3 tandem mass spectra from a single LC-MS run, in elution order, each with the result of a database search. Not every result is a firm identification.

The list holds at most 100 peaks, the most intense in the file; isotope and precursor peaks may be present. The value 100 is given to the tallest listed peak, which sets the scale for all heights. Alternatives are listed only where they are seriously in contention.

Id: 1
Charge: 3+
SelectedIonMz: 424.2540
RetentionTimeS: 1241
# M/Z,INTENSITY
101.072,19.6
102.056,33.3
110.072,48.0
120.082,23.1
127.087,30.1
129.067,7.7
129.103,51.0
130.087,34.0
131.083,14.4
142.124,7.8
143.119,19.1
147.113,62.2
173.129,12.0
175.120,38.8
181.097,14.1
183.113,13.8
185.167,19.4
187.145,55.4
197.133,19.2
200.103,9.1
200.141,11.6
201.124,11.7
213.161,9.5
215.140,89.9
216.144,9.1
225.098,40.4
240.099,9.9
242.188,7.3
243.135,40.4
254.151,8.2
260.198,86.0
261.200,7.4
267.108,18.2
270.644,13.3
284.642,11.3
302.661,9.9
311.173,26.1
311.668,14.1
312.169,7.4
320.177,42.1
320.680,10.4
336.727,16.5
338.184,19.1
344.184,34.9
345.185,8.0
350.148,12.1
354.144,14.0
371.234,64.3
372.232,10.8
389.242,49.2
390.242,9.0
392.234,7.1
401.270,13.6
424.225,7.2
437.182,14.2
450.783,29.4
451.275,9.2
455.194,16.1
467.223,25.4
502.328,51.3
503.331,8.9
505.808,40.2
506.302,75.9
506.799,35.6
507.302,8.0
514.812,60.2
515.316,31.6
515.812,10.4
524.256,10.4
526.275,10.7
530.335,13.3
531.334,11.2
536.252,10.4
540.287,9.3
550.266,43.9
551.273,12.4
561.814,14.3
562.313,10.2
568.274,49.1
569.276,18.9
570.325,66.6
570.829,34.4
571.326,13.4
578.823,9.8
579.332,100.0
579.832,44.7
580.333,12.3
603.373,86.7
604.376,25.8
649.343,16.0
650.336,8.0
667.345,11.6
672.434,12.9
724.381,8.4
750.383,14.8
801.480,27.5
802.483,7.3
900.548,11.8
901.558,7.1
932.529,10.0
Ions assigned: 175.120 (y1), 530.335 (y4), 672.434 (y5), 336.727 (y5^2), 801.480 (y6), 900.548 (y7), 450.783 (y7^2), 514.812 (y8^2), 579.332 (y9^2), 243.135 (b2), 392.234 (y6-H2O^2), 505.808 (y8-H2O^2), 506.302 (y8-NH3^2), 570.325 (y9-H2O^2), 724.381 (b6-NH3), 215.140 (a2), 101.072 (immonium Q), 102.056 (immonium E), 216.144 (a2 13C), 506.799 (y8-NH3^2 13C), 507.302 (y8-NH3^2 13C2), 515.316 (y8^2 13C), 570.829 (y9-H2O^2 13C), 571.326 (y9-H2O^2 13C2), 579.832 (y9^2 13C), 580.333 (y9^2 13C2), 802.483 (y6 13C), 901.558 (y7 13C)
Peptide call: LEQVEK[Methyl]ELLR
ID confidence: fairly high, 90%
Alternative assignments: n/a

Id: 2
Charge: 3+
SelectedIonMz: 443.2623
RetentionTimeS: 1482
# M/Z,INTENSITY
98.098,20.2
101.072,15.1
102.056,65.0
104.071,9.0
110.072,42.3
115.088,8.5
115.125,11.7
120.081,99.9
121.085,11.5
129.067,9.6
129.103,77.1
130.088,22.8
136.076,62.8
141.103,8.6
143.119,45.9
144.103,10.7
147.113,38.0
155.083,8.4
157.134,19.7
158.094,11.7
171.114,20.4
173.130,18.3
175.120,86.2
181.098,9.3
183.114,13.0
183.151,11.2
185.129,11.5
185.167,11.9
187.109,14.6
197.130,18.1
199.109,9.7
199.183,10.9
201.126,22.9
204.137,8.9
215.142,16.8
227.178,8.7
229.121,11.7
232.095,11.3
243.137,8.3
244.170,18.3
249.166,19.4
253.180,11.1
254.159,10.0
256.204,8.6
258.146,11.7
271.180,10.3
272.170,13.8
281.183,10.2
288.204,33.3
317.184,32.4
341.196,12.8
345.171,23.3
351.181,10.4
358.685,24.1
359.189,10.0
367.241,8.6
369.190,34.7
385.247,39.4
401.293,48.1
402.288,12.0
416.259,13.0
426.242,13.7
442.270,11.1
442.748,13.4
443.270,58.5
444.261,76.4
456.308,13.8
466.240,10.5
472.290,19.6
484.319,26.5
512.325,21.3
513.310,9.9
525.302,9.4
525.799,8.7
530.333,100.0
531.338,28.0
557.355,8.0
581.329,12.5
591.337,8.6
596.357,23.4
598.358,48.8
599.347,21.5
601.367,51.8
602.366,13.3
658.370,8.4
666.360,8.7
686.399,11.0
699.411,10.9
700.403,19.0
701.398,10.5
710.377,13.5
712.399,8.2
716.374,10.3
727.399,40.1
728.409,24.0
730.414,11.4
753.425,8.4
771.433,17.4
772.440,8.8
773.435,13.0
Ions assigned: 175.120 (y1), 288.204 (y2), 401.293 (y3), 530.333 (y4), 601.367 (y5), 730.414 (y6), 256.204 (b2), 385.247 (b3), 484.319 (b4), 598.358 (b5), 727.399 (b6), 158.094 (y1-NH3), 271.180 (y2-NH3), 512.325 (y4-H2O), 513.310 (y4-NH3), 712.399 (y6-H2O), 367.241 (b3-H2O), 581.329 (b5-NH3), 710.377 (b6-NH3), 115.125 (a1), 699.411 (a6), 102.056 (immonium E), 531.338 (y4 13C), 602.366 (y5 13C), 728.409 (b6 13C)
Peptide call: K[Methyl]LEVNEAELLR
ID confidence: fairly high, 85%
Alternative assignments: something else [very low, 15%]

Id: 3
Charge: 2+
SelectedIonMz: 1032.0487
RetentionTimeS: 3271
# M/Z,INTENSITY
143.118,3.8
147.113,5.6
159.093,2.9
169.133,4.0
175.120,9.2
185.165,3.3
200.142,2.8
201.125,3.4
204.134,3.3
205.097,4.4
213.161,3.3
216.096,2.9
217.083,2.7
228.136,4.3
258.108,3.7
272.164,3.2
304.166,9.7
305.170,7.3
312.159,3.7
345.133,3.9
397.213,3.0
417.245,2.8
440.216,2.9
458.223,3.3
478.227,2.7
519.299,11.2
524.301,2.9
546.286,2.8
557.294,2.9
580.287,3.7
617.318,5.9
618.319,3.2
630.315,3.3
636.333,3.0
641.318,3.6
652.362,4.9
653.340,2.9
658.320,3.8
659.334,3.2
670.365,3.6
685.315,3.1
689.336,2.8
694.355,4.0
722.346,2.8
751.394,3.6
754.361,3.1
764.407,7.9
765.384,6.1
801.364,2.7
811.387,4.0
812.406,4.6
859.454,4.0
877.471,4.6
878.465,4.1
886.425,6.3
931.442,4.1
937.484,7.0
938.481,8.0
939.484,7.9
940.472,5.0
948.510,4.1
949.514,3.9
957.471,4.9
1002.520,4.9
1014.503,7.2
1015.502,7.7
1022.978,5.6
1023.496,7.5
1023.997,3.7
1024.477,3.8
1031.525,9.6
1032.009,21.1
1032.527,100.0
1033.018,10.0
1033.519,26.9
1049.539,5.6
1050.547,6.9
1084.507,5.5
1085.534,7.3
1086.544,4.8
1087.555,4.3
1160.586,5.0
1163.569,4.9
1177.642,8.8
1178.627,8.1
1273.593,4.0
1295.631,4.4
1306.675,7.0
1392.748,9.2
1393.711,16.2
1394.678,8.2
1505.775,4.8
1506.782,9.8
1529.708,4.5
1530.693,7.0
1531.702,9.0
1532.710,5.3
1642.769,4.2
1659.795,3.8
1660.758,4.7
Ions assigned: 175.120 (y1), 304.166 (y2), 417.245 (y3), 546.286 (y4), 617.318 (y5), 764.407 (y6), 877.471 (y7), 948.510 (y8), 1177.642 (y10), 1306.675 (y11), 1393.711 (y12), 1506.782 (y13), 213.161 (b2), 557.294 (b5), 670.365 (b6), 1014.503 (b9), 859.454 (y7-H2O), 1160.586 (y10-NH3), 652.362 (b6-H2O), 653.340 (b6-NH3), 185.165 (a2), 458.223 (internal LSEQ), 618.319 (y5 13C), 949.514 (y8 13C), 1015.502 (b9 13C)
Peptide call: VLSEQLSQ[Deamidated]QTALFAEIER
ID confidence: very low, 30%
Alternative assignments: VLSEQLSQQ[Deamidated]TALFAEIER [very low, 20%]; something else [low, 50%]

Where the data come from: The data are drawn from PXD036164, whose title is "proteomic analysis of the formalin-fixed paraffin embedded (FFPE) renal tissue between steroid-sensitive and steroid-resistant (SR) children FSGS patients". Sample origin: Homo sapiens. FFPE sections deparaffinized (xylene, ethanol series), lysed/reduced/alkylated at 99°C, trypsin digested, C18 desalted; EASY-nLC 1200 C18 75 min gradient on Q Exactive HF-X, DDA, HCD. Recorded for this sample: material: kidney biopsy, formalin-fixed paraffin-embedded; clinical group: focal segmental glomerulosclerosis (children). Proteins were subjected to digestion with trypsin. Fragmentation: HCD.